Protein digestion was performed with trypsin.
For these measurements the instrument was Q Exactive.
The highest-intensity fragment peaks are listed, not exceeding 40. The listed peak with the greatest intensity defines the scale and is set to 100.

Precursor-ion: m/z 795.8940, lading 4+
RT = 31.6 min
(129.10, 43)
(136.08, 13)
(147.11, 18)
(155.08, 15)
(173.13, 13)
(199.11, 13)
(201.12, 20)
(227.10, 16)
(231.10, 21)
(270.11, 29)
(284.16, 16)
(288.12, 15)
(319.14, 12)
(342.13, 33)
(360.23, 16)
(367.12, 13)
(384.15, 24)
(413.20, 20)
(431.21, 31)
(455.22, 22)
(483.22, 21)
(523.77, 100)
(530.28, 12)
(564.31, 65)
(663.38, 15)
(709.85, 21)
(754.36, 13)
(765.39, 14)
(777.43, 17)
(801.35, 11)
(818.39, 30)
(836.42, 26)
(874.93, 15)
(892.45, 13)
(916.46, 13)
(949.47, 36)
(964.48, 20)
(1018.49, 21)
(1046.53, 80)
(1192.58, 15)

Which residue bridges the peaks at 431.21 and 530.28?
The two peaks differ by 99.07; this matches valine (V), residue mass 99.07.

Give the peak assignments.
129.10 = y1-H2O, 147.11 = y1, 155.08 = int PG, 173.13 = a2, 201.12 = b2, 231.10 = int TE, 270.11 = int PGD, 284.16 = b3-H2O, 288.12 = int TEG, 319.14 = int GFN, 360.23 = y3, 384.15 = int PGDN, 413.20 = b4-H2O, 431.21 = b4, 483.22 = int PGDNV, 523.77 = y10^2, 530.28 = b5, 564.31 = y5, 663.38 = y6, 754.36 = b13^2, 777.43 = y7, 818.39 = b14^2, 874.93 = b15^2, 892.45 = y8, 916.46 = b16-H2O^2, 949.47 = y9, 1018.49 = b18^2, 1046.53 = y10

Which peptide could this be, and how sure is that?
VTTEVKSVEMHHEQLTEGVPGDNVGFNVK [very strong, 99%]

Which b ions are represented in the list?
b2, b4, b5, b13, b14, b15 and b18.

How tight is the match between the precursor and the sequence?
Since the calculated m/z is 795.8962, the error works out to -2.8 ppm.